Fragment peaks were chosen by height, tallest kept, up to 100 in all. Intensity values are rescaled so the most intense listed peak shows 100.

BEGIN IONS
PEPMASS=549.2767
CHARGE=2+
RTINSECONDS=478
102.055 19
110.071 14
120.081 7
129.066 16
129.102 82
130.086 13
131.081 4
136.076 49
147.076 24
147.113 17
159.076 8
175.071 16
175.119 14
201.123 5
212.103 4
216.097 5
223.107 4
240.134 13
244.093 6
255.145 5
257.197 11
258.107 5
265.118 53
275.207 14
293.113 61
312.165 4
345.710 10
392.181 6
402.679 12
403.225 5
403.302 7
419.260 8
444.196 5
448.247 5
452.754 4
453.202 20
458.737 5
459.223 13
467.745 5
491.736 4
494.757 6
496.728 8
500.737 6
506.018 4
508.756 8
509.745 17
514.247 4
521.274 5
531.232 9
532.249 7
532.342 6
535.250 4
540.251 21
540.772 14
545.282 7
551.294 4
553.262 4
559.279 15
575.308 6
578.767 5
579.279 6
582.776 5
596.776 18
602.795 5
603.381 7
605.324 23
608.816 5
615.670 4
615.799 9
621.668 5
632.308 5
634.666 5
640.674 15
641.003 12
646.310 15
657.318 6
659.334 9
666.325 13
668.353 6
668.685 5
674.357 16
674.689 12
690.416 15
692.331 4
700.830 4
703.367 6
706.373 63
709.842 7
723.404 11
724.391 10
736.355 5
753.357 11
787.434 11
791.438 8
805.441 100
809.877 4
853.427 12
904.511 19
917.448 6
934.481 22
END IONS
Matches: {"YEVTGEGSKK": "high"}
Mods: none
Elemental formula: C47H76N12O18
Intensity explained: 46%
Bond coverage: 7 of 9
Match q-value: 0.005
Organism: Akkermansia muciniphila
Measured neutral mass: 1096.539 Da
Peptide ends: one end was not made by the enzyme
Identified fragments:
* 147.11 = y1
* 275.21 = y2
* 419.26 = y4
* 605.32 = y6
* 706.37 = y7
* 805.44 = y8
* 403.23 = y8 2+
* 934.48 = y9
* 467.75 = y9 2+
* 293.11 = b2
* 392.18 = b3
* 129.10 = y1-H2O
* 130.09 = y1-NH3
* 257.20 = y2-H2O
* 787.43 = y8-H2O
* 917.45 = y9-NH3
* 458.74 = y9-H2O 2+
* 265.12 = a2
* 244.09 = GEG internal
* 102.06 = immonium E
* 136.08 = immonium Y

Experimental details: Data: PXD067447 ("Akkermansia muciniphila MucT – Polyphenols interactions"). The sample comes from Akkermansia muciniphila ATCC BAA-835. Conditions of this sample: strain: MucT (ATCC BAA-835); material: cells; medium: basal medium; treatment: vehicle control; time: 21 h. The digesting enzyme was trypsin. Tandem mass spectra were obtained on Orbitrap Exploris 480 by means of HCD fragmentation.